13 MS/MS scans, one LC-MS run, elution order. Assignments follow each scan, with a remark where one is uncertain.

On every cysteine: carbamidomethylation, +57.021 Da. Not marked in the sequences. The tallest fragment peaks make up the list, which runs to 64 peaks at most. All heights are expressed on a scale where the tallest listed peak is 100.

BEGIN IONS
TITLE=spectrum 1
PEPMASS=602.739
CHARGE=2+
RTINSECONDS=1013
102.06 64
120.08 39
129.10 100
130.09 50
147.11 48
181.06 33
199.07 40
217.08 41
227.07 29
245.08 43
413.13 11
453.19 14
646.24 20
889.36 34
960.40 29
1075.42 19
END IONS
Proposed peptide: EDADFQESNK and a sodium ion in place of a proton (+21.982 Da), position not fixed by the fragments [40%] or other [60%]
Peak assignments: {"102.06": "a1", "120.08": "immonium F", "129.10": "y1-H2O", "130.09": "y1-NH3", "147.11": "y1", "217.08": "a2", "227.07": "b2-H2O", "245.08": "b2", "889.36": "y7", "960.40": "y8", "1075.42": "y9"}

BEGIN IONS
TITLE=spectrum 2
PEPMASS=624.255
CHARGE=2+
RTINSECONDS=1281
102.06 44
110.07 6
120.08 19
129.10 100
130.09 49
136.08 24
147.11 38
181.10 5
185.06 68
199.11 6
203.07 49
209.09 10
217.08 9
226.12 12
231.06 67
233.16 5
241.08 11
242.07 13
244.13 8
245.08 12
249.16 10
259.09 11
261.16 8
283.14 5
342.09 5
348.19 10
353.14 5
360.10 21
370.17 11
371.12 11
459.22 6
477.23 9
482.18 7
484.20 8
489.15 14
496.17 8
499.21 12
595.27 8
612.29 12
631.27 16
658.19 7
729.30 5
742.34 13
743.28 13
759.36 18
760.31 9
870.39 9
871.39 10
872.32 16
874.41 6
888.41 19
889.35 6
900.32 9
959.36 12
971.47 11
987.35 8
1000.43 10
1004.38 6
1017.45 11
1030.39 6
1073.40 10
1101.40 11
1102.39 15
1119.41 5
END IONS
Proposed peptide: DDEEFIESNK + a sodium ion in place of a proton (+21.982 Da) (site open) [90%]
Peak assignments: {"102.06": "immonium E", "120.08": "immonium F", "129.10": "y1-H2O", "130.09": "y1-NH3", "147.11": "y1", "203.07": "a2", "217.08": "int DE-CO", "231.06": "b2", "241.08": "int EE-H2O", "244.13": "y2-NH3", "245.08": "int DE", "259.09": "int EE", "261.16": "y2", "342.09": "b3-H2O", "348.19": "y3", "360.10": "b3", "482.18": "y4-NH3", "489.15": "b4", "499.21": "y4", "595.27": "y5-NH3", "612.29": "y5", "742.34": "y6-NH3", "759.36": "y6", "870.39": "y7-H2O", "871.39": "y7-NH3", "888.41": "y7", "900.32": "b7", "959.36": "a8", "987.35": "b8", "1000.43": "y8-NH3", "1017.45": "y8", "1073.40": "a9", "1101.40": "b9"}

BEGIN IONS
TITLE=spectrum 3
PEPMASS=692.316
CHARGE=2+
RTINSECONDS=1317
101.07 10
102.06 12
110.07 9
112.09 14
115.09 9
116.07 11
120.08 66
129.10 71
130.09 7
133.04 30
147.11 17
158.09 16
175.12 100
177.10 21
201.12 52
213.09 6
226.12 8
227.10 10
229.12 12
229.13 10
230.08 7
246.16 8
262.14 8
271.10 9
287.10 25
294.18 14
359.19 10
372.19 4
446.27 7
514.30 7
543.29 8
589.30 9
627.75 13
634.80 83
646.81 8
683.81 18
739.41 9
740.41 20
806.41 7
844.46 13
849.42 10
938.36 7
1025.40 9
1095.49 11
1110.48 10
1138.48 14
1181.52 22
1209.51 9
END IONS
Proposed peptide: DICEGQVNSLAR and a sodium ion in place of a proton (+21.982 Da), position not fixed by the fragments [90%]
Peak assignments: {"101.07": "immonium Q", "112.09": "immonium R-NH3", "133.04": "immonium C(cam)", "158.09": "y1-NH3", "175.12": "y1", "201.12": "a2", "229.12": "b2", "229.13": "y2-NH3", "246.16": "y2", "446.27": "y4", "543.29": "y5-NH3", "634.80": "y11²⁺", "683.81": "precursor-NH3²⁺", "844.46": "y8", "938.36": "b8", "1025.40": "b9", "1110.48": "a10", "1138.48": "b10", "1181.52": "a11", "1209.51": "b11"}

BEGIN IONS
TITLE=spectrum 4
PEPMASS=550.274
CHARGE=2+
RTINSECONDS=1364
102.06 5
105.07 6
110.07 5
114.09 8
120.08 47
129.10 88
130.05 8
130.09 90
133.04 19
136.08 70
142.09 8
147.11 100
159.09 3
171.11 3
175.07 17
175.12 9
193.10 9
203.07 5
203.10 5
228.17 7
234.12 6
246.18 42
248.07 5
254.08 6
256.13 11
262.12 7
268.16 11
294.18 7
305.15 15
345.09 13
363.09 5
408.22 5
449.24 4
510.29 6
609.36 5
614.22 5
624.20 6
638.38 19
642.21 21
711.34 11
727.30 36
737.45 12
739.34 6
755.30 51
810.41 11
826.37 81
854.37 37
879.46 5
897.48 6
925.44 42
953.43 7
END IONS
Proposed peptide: no reliable match

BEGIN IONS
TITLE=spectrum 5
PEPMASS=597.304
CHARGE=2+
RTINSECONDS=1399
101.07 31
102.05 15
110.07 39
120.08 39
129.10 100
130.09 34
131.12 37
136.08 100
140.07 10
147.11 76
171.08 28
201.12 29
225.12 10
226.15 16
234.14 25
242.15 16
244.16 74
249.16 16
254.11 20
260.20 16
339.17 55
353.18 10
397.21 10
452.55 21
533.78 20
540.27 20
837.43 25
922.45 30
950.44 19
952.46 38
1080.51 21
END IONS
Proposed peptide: IQDILSEEPK, carrying a sodium ion in place of a proton (+21.982 Da) at an undetermined site [90%]
Peak assignments: {"101.07": "immonium Q", "102.05": "immonium E", "129.10": "y1-H2O", "130.09": "y1-NH3", "147.11": "y1", "225.12": "b2-NH3", "226.15": "y2-H2O", "242.15": "b2", "244.16": "y2", "339.17": "b3-H2O", "837.43": "y7", "922.45": "a8", "950.44": "b8", "952.46": "y8", "1080.51": "y9"}

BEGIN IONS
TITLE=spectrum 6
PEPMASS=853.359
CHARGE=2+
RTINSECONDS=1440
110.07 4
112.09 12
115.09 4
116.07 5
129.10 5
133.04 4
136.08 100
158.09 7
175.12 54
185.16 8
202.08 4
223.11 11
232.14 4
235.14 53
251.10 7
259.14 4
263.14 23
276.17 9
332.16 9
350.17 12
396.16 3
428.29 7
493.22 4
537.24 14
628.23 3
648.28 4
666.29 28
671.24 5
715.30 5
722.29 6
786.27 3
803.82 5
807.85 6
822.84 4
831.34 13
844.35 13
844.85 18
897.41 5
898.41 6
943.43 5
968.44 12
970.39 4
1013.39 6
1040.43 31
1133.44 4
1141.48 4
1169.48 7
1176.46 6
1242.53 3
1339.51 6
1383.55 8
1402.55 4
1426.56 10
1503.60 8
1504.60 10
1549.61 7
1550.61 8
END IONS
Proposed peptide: VYSYYNLDETCTR plus a sodium ion in place of a proton (+21.982 Da), site not determined [90%]
Peak assignments: {"112.09": "immonium R-NH3", "133.04": "immonium C(cam)", "136.08": "immonium Y", "158.09": "y1-NH3", "175.12": "y1", "223.11": "int YS-CO", "235.14": "a2", "251.10": "int YS", "259.14": "y2-NH3", "263.14": "b2", "276.17": "y2", "332.16": "b3-H2O", "350.17": "b3", "537.24": "y4", "648.28": "y5-H2O", "666.29": "y5", "722.29": "y11²⁺", "786.27": "y6-NH3", "803.82": "y12²⁺", "844.35": "precursor-H2O²⁺", "844.85": "precursor-NH3²⁺", "1013.39": "y8-NH3", "1040.43": "b8", "1141.48": "a9", "1169.48": "b9", "1176.46": "y9-NH3", "1339.51": "y10-NH3", "1426.56": "y11-NH3"}

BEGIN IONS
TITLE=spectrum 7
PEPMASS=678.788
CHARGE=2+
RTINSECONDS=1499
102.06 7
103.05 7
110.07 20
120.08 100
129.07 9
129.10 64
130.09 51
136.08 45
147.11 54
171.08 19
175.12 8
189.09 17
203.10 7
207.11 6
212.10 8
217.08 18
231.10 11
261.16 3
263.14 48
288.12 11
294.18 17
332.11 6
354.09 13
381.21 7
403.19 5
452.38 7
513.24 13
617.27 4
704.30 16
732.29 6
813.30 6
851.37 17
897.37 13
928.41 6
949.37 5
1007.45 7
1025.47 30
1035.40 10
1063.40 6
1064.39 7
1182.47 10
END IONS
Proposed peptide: none found

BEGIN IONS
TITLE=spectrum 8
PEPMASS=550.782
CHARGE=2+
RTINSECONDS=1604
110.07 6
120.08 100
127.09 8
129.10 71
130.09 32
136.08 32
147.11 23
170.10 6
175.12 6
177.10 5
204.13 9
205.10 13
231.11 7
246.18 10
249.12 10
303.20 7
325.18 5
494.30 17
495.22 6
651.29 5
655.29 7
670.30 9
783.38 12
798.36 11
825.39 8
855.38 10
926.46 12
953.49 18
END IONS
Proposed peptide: FGLLTEDGVK with a sodium ion in place of a proton (+21.982 Da) (unlocalised) [90%]
Peak assignments: {"120.08": "immonium F", "129.10": "y1-H2O", "130.09": "y1-NH3", "147.11": "y1", "177.10": "a2", "205.10": "b2", "246.18": "y2", "303.20": "y3", "670.30": "y6", "783.38": "y7", "798.36": "b7", "855.38": "b8", "953.49": "y9"}

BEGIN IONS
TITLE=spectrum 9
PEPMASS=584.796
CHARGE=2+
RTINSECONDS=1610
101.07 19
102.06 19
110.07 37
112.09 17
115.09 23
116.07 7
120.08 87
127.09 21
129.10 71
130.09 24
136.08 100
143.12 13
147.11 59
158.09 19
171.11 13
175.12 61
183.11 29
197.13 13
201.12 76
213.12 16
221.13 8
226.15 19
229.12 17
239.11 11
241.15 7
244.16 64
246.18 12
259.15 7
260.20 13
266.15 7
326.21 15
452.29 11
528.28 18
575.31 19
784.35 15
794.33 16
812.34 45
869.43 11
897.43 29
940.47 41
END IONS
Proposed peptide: EVAFDVEIPK, carrying a sodium ion in place of a proton (+21.982 Da) at an undetermined site [90%]
Peak assignments: {"102.06": "a1", "120.08": "immonium F", "129.10": "y1-H2O", "130.09": "y1-NH3", "143.12": "int VA-CO", "147.11": "y1", "171.11": "int VA", "201.12": "a2", "226.15": "y2-H2O", "229.12": "b2", "244.16": "y2", "784.35": "a7", "794.33": "b7-H2O", "812.34": "b7", "869.43": "y7", "940.47": "y8"}

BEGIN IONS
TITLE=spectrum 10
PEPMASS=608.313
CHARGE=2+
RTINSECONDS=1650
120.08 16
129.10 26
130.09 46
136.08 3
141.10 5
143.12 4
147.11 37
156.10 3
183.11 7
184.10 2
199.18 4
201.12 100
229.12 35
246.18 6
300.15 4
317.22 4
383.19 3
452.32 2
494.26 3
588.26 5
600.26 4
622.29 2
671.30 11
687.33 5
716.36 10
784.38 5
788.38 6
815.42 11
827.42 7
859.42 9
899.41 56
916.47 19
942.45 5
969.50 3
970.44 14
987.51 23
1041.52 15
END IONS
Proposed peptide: DLATVYVDAVK + a sodium ion in place of a proton (+21.982 Da) (site open) [90%]
Peak assignments: {"129.10": "y1-H2O", "130.09": "y1-NH3", "136.08": "immonium Y", "147.11": "y1", "201.12": "a2", "229.12": "b2", "246.18": "y2", "300.15": "b3", "317.22": "y3", "383.19": "b4-H2O", "494.26": "y9²⁺", "716.36": "y6", "815.42": "y7", "899.41": "b8", "916.47": "y8", "942.45": "a9", "969.50": "y9-H2O", "970.44": "b9", "987.51": "y9"}

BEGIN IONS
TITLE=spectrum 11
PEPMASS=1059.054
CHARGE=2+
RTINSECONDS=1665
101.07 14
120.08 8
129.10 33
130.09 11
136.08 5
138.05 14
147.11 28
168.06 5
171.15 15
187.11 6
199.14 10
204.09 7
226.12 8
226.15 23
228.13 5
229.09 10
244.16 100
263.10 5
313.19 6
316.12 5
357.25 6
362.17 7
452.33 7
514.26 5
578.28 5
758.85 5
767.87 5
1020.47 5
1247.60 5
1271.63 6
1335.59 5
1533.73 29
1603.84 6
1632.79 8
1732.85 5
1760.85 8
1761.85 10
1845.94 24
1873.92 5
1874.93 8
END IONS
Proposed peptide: VVNNSPQPQSVVFDVQIPK plus a sodium ion in place of a proton (+21.982 Da), site not determined [40%] or other [60%]
Peak assignments: {"101.07": "immonium Q", "120.08": "immonium F", "129.10": "y1-H2O", "130.09": "y1-NH3", "147.11": "y1", "171.15": "a2", "187.11": "int SV", "199.14": "b2", "226.12": "int PQ", "226.15": "y2-H2O", "228.13": "int VQ", "229.09": "int NN", "244.16": "y2", "313.19": "b3", "316.12": "int NNS", "357.25": "y3", "514.26": "b5", "1533.73": "b14", "1603.84": "y14", "1632.79": "b15", "1732.85": "a16", "1760.85": "b16", "1761.85": "b16 iso1", "1845.94": "a17", "1873.92": "b17", "1874.93": "b17 iso1"}

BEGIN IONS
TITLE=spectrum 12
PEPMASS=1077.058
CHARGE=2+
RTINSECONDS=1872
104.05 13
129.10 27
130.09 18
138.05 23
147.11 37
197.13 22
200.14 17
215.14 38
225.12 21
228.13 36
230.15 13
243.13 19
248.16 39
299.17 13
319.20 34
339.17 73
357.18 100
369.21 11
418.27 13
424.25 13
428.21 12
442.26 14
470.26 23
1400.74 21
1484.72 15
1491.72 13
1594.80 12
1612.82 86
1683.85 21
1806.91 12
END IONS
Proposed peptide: EINLAPDSTSVVVSGLMVATK with a sodium ion in place of a proton (+21.982 Da); the site is not settled [40%] or other [60%]
Peak assignments: {"104.05": "immonium M", "129.10": "y1-H2O", "130.09": "y1-NH3", "147.11": "y1", "200.14": "int IN-CO", "215.14": "a2", "225.12": "b2-H2O", "228.13": "int IN", "230.15": "y2-H2O", "243.13": "b2", "248.16": "y2", "299.17": "int NLA", "319.20": "y3", "339.17": "b3-H2O", "357.18": "b3", "418.27": "y4", "442.26": "a4", "470.26": "b4", "1491.72": "b15", "1594.80": "y16-H2O", "1612.82": "y16", "1683.85": "y17"}

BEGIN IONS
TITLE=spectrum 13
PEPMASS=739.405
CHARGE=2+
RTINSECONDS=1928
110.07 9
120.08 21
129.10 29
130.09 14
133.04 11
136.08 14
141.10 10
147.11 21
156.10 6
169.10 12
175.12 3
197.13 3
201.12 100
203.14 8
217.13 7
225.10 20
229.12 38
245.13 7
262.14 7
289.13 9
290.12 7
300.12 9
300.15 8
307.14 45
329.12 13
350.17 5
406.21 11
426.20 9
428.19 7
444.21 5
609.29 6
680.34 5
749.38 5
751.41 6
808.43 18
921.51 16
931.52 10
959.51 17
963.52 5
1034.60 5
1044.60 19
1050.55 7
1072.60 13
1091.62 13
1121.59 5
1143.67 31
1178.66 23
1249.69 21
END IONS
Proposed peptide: no peptide assigned

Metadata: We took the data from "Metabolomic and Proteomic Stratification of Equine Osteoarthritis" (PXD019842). The sample comes from Equus caballus. Experimental condition: material: synovial fluid; extract: ProteoMiner depleted. Cleaved with trypsin. The data come from Q Exactive.